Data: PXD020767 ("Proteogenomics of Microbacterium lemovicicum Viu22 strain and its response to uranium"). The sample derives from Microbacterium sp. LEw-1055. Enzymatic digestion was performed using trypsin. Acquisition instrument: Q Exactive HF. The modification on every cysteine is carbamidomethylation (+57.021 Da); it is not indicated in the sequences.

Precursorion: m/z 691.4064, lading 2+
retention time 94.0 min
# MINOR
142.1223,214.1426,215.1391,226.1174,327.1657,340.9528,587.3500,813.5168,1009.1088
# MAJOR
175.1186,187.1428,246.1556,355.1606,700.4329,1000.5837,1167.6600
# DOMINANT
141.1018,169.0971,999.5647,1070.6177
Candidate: LTPAGELLLVEAR 99%
Modified residues: none
Elemental formula: C62H108N16O19
Matched intensity: 76%
Precursor neutral mass: 1380.798 Da
Explained peaks:
- 141.1018: internal PA-CO
- 169.0971: internal PA
- 175.1186: y1
- 187.1428: a2
- 215.1391: b2
- 226.1174: internal PAG
- 246.1556: y2
- 327.1657: internal TPAG
- 355.1606: internal PAGE
- 587.3500: y5
- 700.4329: y6
- 813.5168: y7
- 1070.6177: y10
- 1167.6600: y11